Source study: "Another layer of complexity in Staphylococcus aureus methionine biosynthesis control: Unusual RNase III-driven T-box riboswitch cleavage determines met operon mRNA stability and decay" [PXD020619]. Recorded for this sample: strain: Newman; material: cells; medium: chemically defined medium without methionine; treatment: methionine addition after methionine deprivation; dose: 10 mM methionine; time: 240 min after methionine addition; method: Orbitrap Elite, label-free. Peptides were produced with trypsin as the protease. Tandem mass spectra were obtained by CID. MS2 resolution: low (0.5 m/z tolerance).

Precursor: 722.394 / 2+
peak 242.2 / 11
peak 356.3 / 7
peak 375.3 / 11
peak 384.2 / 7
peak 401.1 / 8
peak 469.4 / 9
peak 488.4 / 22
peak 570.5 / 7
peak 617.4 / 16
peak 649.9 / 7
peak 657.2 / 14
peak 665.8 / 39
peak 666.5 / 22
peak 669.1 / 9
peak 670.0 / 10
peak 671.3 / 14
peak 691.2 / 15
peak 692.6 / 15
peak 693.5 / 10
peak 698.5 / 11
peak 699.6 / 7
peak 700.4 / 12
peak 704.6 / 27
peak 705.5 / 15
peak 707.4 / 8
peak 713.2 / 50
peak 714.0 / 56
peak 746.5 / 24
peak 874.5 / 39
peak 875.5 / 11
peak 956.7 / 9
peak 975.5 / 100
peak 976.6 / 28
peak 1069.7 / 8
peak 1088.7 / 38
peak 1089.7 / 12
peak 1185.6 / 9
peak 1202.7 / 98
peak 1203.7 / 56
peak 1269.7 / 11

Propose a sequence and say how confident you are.
IKNLTQEELAER [almost certain]

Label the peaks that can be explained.
975.5 y8
1202.7 y10
1203.7 y10 isotope
713.2 precursor-H2O++
874.5 y7
665.8 y11++
1088.7 y9
976.6 y8 isotope
746.5 y6
488.4 y4
617.4 y5
1089.7 y9 isotope
875.5 y7 isotope
375.3 y3
1269.7 b11
242.2 b2
698.5 b6
956.7 b8
1185.6 y10-NH3
469.4 b4
1069.7 b9
356.3 b3
570.5 b5

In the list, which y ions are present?
y3, y4, y5, y6, y7, y8, y9, y10 and y11.

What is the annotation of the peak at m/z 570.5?
That's b5 at m/z 570.5, in other words the first 5 residues (IKNLT), charge 1+.

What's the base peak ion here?
The ion observed at m/z 975.5 is y8. It represents the last 8 residues (TQEELAER), charge 1+.